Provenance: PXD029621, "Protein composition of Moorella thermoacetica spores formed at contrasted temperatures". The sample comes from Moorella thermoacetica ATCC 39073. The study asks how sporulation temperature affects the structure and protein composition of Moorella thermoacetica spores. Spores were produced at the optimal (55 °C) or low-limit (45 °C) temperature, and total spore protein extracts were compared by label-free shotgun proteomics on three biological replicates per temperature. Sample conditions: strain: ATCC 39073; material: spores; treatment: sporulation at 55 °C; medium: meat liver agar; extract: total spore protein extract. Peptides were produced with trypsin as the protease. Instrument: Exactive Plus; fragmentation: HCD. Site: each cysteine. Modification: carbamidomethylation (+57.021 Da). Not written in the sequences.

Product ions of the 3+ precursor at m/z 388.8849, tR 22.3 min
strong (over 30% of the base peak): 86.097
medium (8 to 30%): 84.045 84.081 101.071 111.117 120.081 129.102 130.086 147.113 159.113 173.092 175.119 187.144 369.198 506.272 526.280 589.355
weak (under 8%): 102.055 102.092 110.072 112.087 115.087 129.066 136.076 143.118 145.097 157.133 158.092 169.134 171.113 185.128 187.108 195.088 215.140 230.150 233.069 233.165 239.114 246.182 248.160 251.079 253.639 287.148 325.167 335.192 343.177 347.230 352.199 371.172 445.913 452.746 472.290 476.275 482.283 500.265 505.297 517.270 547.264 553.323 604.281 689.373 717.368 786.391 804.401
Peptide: IFRNEGISTK
Chance of being right: 0.99
Modified residues: none | Molecular formula: C51H85N15O16 | Theoretical neutral mass: 1163.6299 Da | Share of listed intensity explained: 55% | Backbone bonds with an ion: 7 of 9 | Residues whose order the peaks leave open: R3-E5
Peak labels:
84.05	imm E-H2O
84.08	imm K-NH3
86.10	imm L/I
102.06	imm E
112.09	imm R-NH3
120.08	imm F
129.10	y1-H2O
130.09	y1-NH3
143.12	int GI-CO
147.11	y1
171.11	int GI
230.15	y2-H2O
233.17	a2
248.16	y2
335.19	y3
452.75	y8²⁺
505.30	y5
517.27	y9-H2O²⁺
526.28	y9²⁺
547.26	int FRNE
689.37	a6
717.37	b6